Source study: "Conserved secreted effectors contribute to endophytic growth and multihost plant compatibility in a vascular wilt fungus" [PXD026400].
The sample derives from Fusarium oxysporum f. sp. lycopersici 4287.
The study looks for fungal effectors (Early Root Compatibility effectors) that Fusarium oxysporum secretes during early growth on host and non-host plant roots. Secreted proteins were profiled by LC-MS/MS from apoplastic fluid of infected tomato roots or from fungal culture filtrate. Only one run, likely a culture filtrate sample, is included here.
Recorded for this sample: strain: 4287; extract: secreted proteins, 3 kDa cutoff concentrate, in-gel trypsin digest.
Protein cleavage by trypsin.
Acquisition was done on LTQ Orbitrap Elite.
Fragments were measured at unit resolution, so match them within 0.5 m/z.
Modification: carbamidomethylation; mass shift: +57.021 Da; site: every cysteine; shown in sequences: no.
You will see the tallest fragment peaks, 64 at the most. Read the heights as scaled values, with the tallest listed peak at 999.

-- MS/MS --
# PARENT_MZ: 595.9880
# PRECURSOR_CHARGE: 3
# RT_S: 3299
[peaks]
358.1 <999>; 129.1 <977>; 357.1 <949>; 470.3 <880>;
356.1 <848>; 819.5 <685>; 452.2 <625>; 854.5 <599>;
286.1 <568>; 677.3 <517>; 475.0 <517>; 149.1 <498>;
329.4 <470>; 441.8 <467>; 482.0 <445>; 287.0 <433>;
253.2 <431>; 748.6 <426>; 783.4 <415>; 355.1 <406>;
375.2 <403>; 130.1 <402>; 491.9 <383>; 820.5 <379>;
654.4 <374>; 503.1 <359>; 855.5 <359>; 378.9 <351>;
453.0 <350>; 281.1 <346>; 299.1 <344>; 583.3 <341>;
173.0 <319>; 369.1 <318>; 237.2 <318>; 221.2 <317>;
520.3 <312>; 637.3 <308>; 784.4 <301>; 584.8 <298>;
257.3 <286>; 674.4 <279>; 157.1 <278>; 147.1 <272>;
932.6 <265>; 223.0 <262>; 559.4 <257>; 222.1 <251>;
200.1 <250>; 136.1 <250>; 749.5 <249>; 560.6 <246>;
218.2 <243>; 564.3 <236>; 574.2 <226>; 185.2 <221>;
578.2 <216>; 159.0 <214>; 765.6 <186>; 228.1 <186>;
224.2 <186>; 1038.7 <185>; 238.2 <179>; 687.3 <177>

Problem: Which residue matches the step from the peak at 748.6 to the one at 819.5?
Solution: Between the peaks lies a gap of 70.9, matching alanine (A), for which the residue mass is 71.0.

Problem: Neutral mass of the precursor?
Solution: The calculation (m/z − 1.00728) × 3 returns 1784.942 Da.

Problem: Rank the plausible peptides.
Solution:
1) KVTYNAAALAEAIHDAK, 0.99

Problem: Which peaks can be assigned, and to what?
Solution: y1-H2O = 129.1, immonium Y = 136.1, y1 = 147.1, a2 or y2-H2O = 200.1, y2 = 218.2, b2 = 228.1, b3 = 329.4, y4 = 470.3, y5 = 583.3, y6 = 654.4, b6 = 677.3, b7 = 748.6, b7 13C = 749.5, y7-H2O = 765.6, y7 = 783.4, b8 = 819.5, y8 = 854.5, y8 13C = 855.5, b9 = 932.6, y10 = 1038.7

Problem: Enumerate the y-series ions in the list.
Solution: y1, y2, y4, y5, y6, y7, y8 and y10.